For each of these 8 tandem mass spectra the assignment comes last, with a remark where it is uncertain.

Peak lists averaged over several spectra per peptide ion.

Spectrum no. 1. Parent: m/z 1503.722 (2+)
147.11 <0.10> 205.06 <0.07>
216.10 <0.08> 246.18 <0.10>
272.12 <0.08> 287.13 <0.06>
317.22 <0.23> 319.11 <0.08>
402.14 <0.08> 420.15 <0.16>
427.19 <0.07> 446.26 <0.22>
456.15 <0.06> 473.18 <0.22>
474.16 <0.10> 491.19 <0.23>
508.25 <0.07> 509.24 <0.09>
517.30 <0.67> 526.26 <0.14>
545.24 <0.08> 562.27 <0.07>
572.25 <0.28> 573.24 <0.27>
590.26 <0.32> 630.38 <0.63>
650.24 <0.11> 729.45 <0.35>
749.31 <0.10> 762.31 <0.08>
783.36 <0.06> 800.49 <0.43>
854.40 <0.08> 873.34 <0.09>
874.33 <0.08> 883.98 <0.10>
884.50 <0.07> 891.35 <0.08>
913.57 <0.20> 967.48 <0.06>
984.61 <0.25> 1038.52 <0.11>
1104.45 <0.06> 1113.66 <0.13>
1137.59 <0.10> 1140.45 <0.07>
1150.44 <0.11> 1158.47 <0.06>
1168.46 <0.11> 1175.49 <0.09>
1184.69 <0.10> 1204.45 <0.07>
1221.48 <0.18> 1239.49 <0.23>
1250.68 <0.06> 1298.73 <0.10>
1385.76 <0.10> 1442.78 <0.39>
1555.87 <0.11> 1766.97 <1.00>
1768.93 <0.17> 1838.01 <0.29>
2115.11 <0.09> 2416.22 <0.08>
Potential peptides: {"(cm)-M(ox)NTAVGDEGGYAPNLGSNAEALAVIAEAVK": "99%"}
Share of listed intensity explained: 61%
Fragment annotation:
m/z 1766.97: y18
m/z 517.30: y5
m/z 630.38: y6
m/z 800.49: y8
m/z 1442.78: y15
m/z 729.45: y7
m/z 1838.01: y19
m/z 573.24: b5-H2O
m/z 984.61: y10
m/z 317.22: y3
m/z 446.26: y4
m/z 913.57: y9
m/z 1113.66: y11
m/z 1555.87: y16
m/z 474.16: b4-H2O
m/z 1184.69: y12
m/z 1385.76: y14
m/z 883.98: y18++
m/z 246.18: y2
m/z 147.11: y1
m/z 1298.73: y13
m/z 2115.11: y22
m/z 874.33: b8-H2O
m/z 2416.22: y25
m/z 272.12: int VGD
m/z 216.10: int NT
m/z 884.50: y18++ isotope
m/z 287.13: int NTA

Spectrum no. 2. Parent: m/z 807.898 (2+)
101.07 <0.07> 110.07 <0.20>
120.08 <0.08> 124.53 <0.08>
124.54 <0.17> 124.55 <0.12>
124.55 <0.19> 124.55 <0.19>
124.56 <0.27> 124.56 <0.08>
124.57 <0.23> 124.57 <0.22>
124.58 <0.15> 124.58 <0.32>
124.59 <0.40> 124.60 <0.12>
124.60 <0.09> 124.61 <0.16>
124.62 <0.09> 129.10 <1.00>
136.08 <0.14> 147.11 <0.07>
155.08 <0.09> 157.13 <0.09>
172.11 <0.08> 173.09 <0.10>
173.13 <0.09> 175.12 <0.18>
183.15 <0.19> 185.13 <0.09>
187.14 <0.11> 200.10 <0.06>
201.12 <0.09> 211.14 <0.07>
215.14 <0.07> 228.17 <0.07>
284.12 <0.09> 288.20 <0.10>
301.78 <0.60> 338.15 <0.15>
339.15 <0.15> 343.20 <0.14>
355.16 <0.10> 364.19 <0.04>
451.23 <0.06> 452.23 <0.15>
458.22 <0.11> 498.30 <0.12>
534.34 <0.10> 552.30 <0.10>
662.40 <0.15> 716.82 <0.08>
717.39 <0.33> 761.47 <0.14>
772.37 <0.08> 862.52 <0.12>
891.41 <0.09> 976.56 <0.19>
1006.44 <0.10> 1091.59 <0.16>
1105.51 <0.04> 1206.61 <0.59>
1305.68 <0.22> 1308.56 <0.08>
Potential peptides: {"KVDDNT(ph)VQFVLTR": "75%", "KVDDNTVQFVLT(ph)R": "15%"}
The doubt is over which residue is modified.
Fragment annotation, assuming the first:
m/z 175.12: y1
m/z 343.20: b3
m/z 862.52: y7
m/z 458.22: b4
m/z 120.08: Imm-F
m/z 101.07: Imm-Q
m/z 228.17: b2
m/z 211.14: b2-NH3

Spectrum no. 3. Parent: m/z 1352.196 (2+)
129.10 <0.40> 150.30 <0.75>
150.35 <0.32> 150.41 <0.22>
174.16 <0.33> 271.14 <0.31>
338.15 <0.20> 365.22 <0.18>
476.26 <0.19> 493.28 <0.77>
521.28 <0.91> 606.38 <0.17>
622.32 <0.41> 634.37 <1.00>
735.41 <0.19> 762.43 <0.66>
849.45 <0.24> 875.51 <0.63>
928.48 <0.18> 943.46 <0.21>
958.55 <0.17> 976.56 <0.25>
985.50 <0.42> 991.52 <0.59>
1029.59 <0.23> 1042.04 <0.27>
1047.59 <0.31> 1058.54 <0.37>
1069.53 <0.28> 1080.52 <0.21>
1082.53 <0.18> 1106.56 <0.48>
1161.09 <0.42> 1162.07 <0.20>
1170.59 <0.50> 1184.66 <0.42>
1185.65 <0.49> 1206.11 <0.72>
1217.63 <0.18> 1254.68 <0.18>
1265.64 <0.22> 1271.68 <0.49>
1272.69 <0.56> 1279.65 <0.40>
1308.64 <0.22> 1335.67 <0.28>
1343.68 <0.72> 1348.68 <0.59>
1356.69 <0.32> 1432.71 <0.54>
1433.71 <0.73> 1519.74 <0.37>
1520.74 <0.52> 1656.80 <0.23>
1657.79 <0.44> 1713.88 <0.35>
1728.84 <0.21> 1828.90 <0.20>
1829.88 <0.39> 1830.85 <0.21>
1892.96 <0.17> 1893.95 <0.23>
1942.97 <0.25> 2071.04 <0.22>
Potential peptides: {"AAQLHIQITAHSPASADAANIEQAFK": "99%"}
Share of listed intensity explained: 58%
Fragment annotation:
m/z 634.37: b6
m/z 521.28: b5
m/z 493.28: a5
m/z 1433.71: y14 isotope
m/z 1343.68: p-NH3++
m/z 762.43: b7
m/z 875.51: b8
m/z 991.52: y9
m/z 1272.69: b12 isotope
m/z 1432.71: y14
m/z 1520.74: y15 isotope
m/z 1185.65: b11 isotope
m/z 1271.68: b12
m/z 1106.56: y10
m/z 1657.79: y16 isotope
m/z 1184.66: b11
m/z 1161.09: b23-H2O++
m/z 622.32: y5
m/z 129.10: y1-H2O
m/z 1519.74: y15
m/z 271.14: b3
m/z 1047.59: b10
m/z 976.56: b9
m/z 849.45: y7
m/z 1656.80: y16
m/z 1029.59: b10-H2O
m/z 735.41: y6
m/z 365.22: y3
m/z 958.55: b9-H2O
m/z 606.38: a6

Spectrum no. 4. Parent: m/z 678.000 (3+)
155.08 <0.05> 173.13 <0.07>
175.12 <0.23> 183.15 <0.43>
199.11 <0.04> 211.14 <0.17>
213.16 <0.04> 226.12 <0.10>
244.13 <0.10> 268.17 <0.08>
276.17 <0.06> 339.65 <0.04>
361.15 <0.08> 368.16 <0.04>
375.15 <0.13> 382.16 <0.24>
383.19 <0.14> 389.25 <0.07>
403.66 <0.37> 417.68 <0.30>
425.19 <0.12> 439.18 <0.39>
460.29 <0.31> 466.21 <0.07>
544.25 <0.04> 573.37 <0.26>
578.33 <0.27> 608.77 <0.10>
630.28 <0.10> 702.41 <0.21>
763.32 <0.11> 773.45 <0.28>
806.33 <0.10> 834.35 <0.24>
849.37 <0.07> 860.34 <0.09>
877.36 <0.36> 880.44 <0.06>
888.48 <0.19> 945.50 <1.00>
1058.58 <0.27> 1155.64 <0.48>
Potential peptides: {"AGTHDS(carb)HGAPLGDAEIALTR": "99%"}
Share of listed intensity explained: 76%
Fragment annotation:
m/z 945.50: y9
m/z 1155.64: y11
m/z 183.15: int PL-CO
m/z 439.18: b9++
m/z 403.66: b8++
m/z 877.36: b9
m/z 460.29: y4
m/z 773.45: y7
m/z 1058.58: y10
m/z 578.33: y11++
m/z 573.37: y5
m/z 175.12: y1
m/z 702.41: y6
m/z 888.48: y8
m/z 211.14: int PL
m/z 383.19: int PLGD
m/z 375.15: b7++
m/z 226.12: int GAP
m/z 630.28: b13++
m/z 268.17: int PLG
m/z 389.25: y3
m/z 849.37: a9
m/z 276.17: y2
m/z 544.25: b11++

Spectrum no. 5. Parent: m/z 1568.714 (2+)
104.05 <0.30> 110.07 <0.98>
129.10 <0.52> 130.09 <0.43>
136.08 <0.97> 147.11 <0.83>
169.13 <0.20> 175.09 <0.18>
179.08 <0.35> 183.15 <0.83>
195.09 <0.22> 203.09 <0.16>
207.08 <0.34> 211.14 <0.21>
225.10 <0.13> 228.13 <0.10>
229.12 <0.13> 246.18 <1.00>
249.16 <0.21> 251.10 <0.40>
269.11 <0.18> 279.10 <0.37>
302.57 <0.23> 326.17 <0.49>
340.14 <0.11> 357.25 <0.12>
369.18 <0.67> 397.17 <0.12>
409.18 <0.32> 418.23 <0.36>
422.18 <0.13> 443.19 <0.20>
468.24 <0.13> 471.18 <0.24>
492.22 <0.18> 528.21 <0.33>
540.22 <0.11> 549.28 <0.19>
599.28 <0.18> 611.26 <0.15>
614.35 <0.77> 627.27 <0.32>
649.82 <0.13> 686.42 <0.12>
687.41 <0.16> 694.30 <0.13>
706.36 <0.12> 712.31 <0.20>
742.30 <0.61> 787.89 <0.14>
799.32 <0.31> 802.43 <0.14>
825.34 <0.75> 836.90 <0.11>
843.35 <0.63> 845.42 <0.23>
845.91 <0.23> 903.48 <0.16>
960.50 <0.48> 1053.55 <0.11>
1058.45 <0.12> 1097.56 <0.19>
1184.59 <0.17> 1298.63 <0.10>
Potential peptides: {"CMKM(ox)AM(ox)HGVDTPIDYLNSHGTSTPVGDVK": "50%", "CM(ox)KM(ox)AMHGVDTPIDYLNSHGTSTPVGDVK": "20%", "CM(ox)KMAM(ox)HGVDTPIDYLNSHGTSTPVGDVK": "15%"}
The doubt is over which residue is modified.
Fragment annotation, assuming the first:
m/z 246.18: y2
m/z 110.07: Imm-H
m/z 136.08: Imm-Y
m/z 147.11: y1
m/z 614.35: y6
m/z 369.18: int PVGD
m/z 129.10: y1-H2O
m/z 326.17: int PID
m/z 960.50: y10
m/z 130.09: y1-NH3
m/z 418.23: y4
m/z 409.18: int HGVD
m/z 104.05: Imm-M
m/z 1097.56: y11
m/z 1184.59: y12
m/z 903.48: y9
m/z 802.43: y8
m/z 787.89: y15++
m/z 468.24: int PVGDV
m/z 706.36: y14++
m/z 836.90: y16-NH3++
m/z 1298.63: y13

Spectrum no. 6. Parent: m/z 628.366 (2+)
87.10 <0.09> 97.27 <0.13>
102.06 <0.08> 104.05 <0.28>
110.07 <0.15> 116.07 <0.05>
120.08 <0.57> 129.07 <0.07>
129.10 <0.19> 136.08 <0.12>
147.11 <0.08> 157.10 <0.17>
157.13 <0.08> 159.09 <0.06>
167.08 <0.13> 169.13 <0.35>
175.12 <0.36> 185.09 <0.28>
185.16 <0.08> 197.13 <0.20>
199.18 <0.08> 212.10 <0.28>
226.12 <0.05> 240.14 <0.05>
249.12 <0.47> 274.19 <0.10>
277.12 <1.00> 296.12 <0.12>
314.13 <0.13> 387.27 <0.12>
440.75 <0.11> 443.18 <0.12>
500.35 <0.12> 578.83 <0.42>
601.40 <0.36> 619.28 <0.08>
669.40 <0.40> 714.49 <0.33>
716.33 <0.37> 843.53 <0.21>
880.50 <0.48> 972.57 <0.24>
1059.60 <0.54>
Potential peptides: {"VPSEQ(deam)LTLLVR": "99%"}
Share of listed intensity explained: 39%
Fragment annotation:
m/z 1059.60: y9
m/z 578.83: y10++
m/z 601.40: y5
m/z 175.12: y1
m/z 169.13: a2
m/z 714.49: y6
m/z 972.57: y8
m/z 843.53: y7
m/z 197.13: b2
m/z 314.13: int PSE
m/z 500.35: y4
m/z 296.12: int PSE-H2O
m/z 443.18: int PSEQ(deam)
m/z 387.27: y3
m/z 274.19: y2
m/z 102.06: Imm-E

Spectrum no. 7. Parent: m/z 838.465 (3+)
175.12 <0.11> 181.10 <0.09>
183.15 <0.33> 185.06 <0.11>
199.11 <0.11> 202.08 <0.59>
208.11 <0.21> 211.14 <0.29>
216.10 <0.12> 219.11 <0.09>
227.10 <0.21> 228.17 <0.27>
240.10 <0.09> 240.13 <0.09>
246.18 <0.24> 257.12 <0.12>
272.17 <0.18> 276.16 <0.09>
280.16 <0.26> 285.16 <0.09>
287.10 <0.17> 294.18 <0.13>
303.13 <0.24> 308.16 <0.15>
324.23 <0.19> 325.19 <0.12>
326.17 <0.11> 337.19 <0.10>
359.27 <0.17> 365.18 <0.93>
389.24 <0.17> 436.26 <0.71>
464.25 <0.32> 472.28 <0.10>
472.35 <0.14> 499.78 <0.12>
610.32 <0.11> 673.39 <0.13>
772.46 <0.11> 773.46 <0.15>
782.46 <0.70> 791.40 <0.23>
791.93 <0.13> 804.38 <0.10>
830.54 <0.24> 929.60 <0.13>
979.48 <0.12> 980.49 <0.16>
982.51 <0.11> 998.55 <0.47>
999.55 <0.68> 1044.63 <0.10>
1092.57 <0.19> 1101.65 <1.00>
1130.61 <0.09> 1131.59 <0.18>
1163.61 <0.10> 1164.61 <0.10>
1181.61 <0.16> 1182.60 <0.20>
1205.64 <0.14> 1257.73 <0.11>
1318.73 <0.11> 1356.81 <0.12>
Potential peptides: {"PLVDFGM(ox)RQPVGVGDVTSGLLLVK": "90%"}
Share of listed intensity explained: 29%
Fragment annotation:
m/z 1101.65: y11
m/z 782.46: y16-H2O++
m/z 183.15: a2
m/z 211.14: b2
m/z 228.17: y2-H2O
m/z 246.18: y2
m/z 830.54: y8
m/z 359.27: y3
m/z 472.35: y4
m/z 929.60: y9
m/z 325.19: int QPV
m/z 1356.81: y14
m/z 1257.73: y13
m/z 1044.63: y10

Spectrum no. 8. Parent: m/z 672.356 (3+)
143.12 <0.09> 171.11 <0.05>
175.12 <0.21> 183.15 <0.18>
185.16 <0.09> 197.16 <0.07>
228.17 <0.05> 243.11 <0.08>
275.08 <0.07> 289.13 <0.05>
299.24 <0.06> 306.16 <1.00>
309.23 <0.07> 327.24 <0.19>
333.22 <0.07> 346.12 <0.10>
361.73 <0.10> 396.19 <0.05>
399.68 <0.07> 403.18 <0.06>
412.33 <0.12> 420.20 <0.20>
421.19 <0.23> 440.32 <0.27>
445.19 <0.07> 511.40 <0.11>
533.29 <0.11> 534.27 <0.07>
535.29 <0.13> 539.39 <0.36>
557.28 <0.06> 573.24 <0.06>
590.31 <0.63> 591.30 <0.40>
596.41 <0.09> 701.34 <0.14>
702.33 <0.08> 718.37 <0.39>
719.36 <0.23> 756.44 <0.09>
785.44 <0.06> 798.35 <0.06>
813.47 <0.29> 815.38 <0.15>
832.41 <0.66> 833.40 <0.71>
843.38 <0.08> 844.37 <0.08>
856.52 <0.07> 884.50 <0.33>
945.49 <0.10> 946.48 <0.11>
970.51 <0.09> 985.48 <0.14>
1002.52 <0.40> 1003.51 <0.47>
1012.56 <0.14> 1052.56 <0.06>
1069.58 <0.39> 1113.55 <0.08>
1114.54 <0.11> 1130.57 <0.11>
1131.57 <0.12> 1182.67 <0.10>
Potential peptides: {"KVVIVGC(cam)GAQGLNQ(deam)GLNMR": "40%", "KVVIVGC(cam)GAQGLNQGLN(deam)MR": "30%", "KVVIVGC(cam)GAQGLN(deam)QGLNMR": "30%"}
The doubt is over which residue is modified.
Fragment annotation, assuming the first:
m/z 306.16: y2
m/z 833.40: y7
m/z 590.31: y5
m/z 1003.51: y9
m/z 1069.58: b11
m/z 539.39: b5
m/z 884.50: b9
m/z 813.47: b8
m/z 440.32: b4
m/z 719.36: y6
m/z 175.12: y1
m/z 420.20: y3
m/z 327.24: b3
m/z 1012.56: b10
m/z 535.29: b11++
m/z 1131.57: y10
m/z 412.33: a4
m/z 533.29: y4
m/z 511.40: a5
m/z 1114.54: y10-NH3
m/z 946.48: y8
m/z 346.12: int GC(cam)GA
m/z 1182.67: b12
m/z 143.12: int GL-CO
m/z 756.44: b7
m/z 596.41: b6
m/z 702.33: y6-NH3
m/z 309.23: b3-H2O
m/z 856.52: a9
m/z 275.08: int GC(cam)G
m/z 403.18: y3-NH3
m/z 299.24: a3
m/z 1052.56: b11-NH3
m/z 289.13: y2-NH3
m/z 171.11: int GL
m/z 228.17: b2

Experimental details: Sample species: Escherichia coli. MS/MS fragmentation: HCD.